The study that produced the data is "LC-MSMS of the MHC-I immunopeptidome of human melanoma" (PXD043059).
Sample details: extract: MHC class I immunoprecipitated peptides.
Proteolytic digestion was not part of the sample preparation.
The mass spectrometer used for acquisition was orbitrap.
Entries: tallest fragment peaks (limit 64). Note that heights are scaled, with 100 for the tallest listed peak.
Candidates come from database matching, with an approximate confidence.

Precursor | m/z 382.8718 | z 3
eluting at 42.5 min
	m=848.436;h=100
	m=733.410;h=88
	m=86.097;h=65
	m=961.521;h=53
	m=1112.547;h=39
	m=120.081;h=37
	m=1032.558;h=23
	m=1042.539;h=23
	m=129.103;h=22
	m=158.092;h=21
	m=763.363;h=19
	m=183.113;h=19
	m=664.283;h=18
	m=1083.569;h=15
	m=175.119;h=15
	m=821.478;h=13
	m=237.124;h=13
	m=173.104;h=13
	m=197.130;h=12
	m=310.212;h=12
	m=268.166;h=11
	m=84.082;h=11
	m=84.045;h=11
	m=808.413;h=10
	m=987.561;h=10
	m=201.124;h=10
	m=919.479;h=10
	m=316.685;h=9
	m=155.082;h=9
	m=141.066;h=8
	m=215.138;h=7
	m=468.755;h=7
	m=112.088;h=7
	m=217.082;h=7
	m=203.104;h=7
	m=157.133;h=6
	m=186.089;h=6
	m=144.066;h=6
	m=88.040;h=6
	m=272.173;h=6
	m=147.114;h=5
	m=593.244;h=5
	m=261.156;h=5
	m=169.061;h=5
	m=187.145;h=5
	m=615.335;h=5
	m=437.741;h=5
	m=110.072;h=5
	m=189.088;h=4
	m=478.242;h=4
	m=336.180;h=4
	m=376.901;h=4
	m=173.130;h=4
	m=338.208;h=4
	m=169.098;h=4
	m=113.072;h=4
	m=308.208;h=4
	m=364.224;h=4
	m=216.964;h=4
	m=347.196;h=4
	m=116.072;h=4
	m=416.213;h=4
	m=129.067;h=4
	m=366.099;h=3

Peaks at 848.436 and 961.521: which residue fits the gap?
Peak-to-peak difference 113.085; matches leucine or isoleucine (L/I), residue mass 113.084.

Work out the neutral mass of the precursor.
1145.594 Da, which is the difference m/z − 1.00728 multiplied by 3.

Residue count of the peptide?
Length: 10 residues.

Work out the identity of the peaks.
848.436 y7; 733.410 y6; 86.097 imm(L/I); 961.521 y8; 120.081 imm(F); 1032.558 y9; 158.092 a2; 175.119 y1; 316.685 y5(2+); 112.088 imm(R-NH3); 217.082 internal DT; 186.089 b2; 88.040 imm(D); 272.173 y2; 169.061 b2-NH3; 615.335 y5-NH3; 189.088 internal DT-CO; 416.213 y7-NH3(2+)

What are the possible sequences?
1. NAIDTGRFPR (confidence 99%)

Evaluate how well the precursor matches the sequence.
Calc. m/z 382.8720, error -0.5 ppm.

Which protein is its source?
COMM domain-containing protein 10 (COMMD10, Q9Y6G5), residues 23 to 32.

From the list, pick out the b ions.
b2.

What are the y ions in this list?
y1, y2, y5, y6, y7, y8 and y9.